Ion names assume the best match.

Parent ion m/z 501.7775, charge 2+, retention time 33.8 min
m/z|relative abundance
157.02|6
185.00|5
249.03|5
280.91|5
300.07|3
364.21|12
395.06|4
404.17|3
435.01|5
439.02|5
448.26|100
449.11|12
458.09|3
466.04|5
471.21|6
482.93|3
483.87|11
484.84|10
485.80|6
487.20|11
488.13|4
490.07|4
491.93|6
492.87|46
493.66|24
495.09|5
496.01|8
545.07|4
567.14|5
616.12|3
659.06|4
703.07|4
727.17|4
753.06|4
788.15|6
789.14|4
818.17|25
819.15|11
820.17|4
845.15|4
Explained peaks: {"y8": 818.17, "b2": 185.00, "b3": 300.07, "b5": 458.09, "a2": 157.02, "precursor-H2O^2": 492.87, "y8+i": 819.15}
Top hit: AIDSAEGLVK, firm
Modified residues: none | Theoretical neutral mass: 1001.5393 Da | Matched intensity: 25% | Bond coverage: 3 of 9 | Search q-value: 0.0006 | Precursor neutral mass: 1001.540 Da | Stretches of unproven order: A1-I2, S4-A5, E6-K10

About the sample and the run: The protease here was trypsin. Fragmentation used: CID. MS2 resolution: low (0.5 m/z tolerance).